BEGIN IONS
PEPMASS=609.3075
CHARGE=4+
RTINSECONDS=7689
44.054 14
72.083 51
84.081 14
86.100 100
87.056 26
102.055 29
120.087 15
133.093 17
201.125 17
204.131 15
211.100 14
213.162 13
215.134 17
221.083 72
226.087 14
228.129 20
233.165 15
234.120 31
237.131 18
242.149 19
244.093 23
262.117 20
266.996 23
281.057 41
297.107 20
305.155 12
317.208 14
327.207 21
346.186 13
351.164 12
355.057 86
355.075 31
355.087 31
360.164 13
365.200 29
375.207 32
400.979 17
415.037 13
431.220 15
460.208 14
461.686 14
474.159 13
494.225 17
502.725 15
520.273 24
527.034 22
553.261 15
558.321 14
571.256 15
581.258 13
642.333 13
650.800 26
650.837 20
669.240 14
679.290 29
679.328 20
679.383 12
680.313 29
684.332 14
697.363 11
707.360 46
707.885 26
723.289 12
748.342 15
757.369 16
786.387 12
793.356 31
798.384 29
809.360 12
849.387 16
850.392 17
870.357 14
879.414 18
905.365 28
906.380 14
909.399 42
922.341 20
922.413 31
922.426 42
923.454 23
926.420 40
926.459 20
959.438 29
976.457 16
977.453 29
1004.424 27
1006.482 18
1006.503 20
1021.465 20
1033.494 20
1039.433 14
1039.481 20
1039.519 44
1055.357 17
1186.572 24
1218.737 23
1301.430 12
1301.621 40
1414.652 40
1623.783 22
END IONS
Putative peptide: VHQENANEVINFLQNDDHIGK 0.99
Elemental formula: C104H160N32O36
Error: +13.8 ppm
Explained intensity: 33%
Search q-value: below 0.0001
Protein match: Cystathionine beta-lyase (Lreu_0293, A5VI89)
Protein's organism: Limosilactobacillus reuteri
Neutral mass: 2433.201 Da
Labelled peaks: Imm-V = 72.083; Imm-K-NH3 = 84.081; Imm-N = 87.056; Imm-E = 102.055; y2 = 204.131; b2 = 237.131; y3 = 317.208; VIN internal = 327.207; b3 = 365.200; INF internal = 375.207; b8 2+ = 461.686; b4 = 494.225; b9-NH3 2+ = 502.725; y9 2+ = 520.273; y11 2+ = 650.800; b6 = 679.328; y6 = 684.332; y12 2+ = 707.360; b7 = 793.356; y7 = 798.384; b8-NH3 = 905.365; b8-NH3 iso1 = 906.380; y8-NH3 = 909.399; b8 = 922.413; y8 = 926.420; b9-NH3 = 1004.424; b9 = 1021.465; y9 = 1039.519; y10 = 1186.572; y14-H2O = 1623.783

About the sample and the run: Recorded for this sample: organism: Lactobacillus reuteri; strain: ATCC 23272; material: cell pellet; time: 60 h growth; medium: MRS broth, anaerobic. The digestion used trypsin. Data acquired on TripleTOF 5600.